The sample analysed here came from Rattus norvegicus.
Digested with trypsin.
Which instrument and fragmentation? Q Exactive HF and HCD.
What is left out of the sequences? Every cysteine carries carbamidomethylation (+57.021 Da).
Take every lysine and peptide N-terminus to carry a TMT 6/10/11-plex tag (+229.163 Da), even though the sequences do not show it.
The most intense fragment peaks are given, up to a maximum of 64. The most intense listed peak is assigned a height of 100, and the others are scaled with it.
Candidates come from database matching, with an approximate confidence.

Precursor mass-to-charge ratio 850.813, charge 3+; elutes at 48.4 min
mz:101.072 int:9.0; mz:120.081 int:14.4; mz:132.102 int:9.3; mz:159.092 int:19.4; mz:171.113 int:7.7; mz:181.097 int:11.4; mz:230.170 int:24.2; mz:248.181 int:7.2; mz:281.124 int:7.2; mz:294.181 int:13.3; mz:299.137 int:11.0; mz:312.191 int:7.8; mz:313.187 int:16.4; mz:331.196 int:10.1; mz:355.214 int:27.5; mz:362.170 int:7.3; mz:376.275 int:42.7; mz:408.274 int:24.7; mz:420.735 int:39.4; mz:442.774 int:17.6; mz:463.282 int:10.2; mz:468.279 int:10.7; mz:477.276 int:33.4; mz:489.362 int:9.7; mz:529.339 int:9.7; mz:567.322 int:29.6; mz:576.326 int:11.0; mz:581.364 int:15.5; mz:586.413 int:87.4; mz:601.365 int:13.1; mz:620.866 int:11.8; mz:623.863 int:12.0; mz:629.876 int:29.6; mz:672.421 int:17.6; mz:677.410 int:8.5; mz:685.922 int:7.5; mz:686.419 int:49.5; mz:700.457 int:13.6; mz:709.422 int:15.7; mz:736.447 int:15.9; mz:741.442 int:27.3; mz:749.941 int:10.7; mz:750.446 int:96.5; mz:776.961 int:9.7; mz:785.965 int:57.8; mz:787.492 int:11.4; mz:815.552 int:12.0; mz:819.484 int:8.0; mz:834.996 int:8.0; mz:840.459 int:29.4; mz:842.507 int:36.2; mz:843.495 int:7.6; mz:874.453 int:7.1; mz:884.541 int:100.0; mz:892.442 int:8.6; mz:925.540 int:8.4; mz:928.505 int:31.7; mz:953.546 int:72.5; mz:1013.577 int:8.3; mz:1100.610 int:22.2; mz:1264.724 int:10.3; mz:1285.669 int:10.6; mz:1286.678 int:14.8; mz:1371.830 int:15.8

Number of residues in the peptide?
18 residues long.

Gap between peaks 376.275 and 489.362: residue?
That is a gap of 113.087, so it matches leucine or isoleucine (L/I) (residue mass 113.084).

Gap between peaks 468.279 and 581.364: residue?
The peaks are 113.085 apart, matching leucine or isoleucine (L/I) with residue mass 113.084.

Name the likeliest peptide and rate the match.
THIQMLPTLWSEPSNPLK
How sure: 99%

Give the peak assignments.
376.275  y1 +K
489.362  y2 +L
586.413  y3 +P
700.457  y4 +N
787.492  y5 +S
884.541  y6 +P
442.774  y6^2+
1013.577  y7 +E
1100.610  y8 +S
468.279  b2 +TH
581.364  b3 +I
709.422  b4 +Q
355.214  b4^2+
840.459  b5 +M
420.735  b5^2+
953.546  b6 +L
477.276  b6^2+
576.326  b8^2+ +PT
1264.724  b9 +L
567.322  b8-H2O^2+
623.863  b9-H2O^2+
281.124  internal-PSN-H2O
294.181  internal-LPT-H2O
299.137  internal-PSN
312.191  internal-LPT
101.072  imm. Q
159.092  imm. W
230.170  tag ion

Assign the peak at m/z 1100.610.
The peak at m/z 1100.610 is y8: the last 8 residues (SEPSNPLK), charge 1+.